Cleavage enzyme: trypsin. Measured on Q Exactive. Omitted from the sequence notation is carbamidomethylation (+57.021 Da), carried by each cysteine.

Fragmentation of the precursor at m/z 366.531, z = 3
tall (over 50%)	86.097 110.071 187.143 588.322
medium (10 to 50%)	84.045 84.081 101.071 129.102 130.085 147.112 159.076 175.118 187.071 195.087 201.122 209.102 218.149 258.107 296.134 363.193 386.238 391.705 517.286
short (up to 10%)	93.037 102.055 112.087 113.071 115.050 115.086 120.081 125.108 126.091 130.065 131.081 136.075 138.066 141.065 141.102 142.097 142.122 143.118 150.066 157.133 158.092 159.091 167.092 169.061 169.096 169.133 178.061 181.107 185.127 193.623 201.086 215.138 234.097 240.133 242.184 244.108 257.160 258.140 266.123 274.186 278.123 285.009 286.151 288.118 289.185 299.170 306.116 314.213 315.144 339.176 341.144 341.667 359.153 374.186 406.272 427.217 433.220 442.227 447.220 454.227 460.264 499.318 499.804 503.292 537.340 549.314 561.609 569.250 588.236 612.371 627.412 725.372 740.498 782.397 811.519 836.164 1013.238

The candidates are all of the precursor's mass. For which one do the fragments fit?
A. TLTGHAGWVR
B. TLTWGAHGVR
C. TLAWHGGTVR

A. b and y ions matched: 10 for A, 6 for B and 4 for C.

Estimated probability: 99%
Fragment annotation: 187.143: a_2; 86.097: Imm-L/I; 110.071: Imm-H; 588.322: y_5; 517.286: y_4; 363.193: y_6^2; 175.118: y_1; 296.134: internal TGH; 195.087: internal GH; 209.102: internal HA; 391.705: y_7^2; 442.227: y_8^2; 257.160: y_2-NH3; 158.092: y_1-NH3; 215.138: b_2; 782.397: y_7; 278.123: internal TGH-H2O; 167.092: internal GH-CO; 181.107: internal HA-CO; 315.144: internal AGW; 159.091: Imm-W; 274.186: y_2; 266.123: internal GHA; 460.264: y_3; 286.151: y_5-NH3^2; 433.220: y_8-H2O^2; 244.108: internal GW; 112.087: Imm-R-NH3
Likely also present: TGEALKIPAAK, charge 3, m/z 366.89; its peaks: 147.112: y_1; 159.076: b_2; 218.149: y_2; 288.118: b_3; 289.185: y_3; 359.153: b_4; 386.238: y_4; 499.318: y_5; 627.412: y_6; 740.498: y_7